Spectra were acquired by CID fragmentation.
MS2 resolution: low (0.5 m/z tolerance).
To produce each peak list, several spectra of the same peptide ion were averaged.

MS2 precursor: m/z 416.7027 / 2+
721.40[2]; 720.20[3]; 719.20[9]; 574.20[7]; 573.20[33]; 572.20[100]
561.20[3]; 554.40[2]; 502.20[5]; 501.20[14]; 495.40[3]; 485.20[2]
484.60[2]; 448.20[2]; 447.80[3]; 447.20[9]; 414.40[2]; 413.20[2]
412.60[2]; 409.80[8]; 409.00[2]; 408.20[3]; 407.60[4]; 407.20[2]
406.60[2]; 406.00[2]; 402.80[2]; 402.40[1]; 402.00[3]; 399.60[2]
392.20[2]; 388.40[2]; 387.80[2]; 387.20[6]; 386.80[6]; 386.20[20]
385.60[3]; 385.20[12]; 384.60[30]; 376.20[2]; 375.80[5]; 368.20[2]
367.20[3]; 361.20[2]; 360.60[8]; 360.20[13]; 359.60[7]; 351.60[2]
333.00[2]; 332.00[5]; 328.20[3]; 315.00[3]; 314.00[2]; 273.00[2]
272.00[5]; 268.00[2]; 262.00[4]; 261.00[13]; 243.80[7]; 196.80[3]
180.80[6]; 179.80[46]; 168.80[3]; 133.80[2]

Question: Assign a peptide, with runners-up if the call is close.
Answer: IM[Oxidation]ADNPR
Match confidence: very strong

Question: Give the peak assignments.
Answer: 572.20 -> y5, 573.20 -> y5 13C, 386.20 -> y3, 501.20 -> y4, 360.20 -> y6++, 261.00 -> b2, 719.20 -> y6, 447.20 -> b4, 502.20 -> y4 13C, 272.00 -> y2, 332.00 -> b3, 561.20 -> b5, 720.20 -> y6 13C

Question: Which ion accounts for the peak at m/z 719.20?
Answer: For m/z 719.20, the assignment is y6: the last 6 residues (MADNPR), charge 1+.

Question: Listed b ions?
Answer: b2, b3, b4 and b5.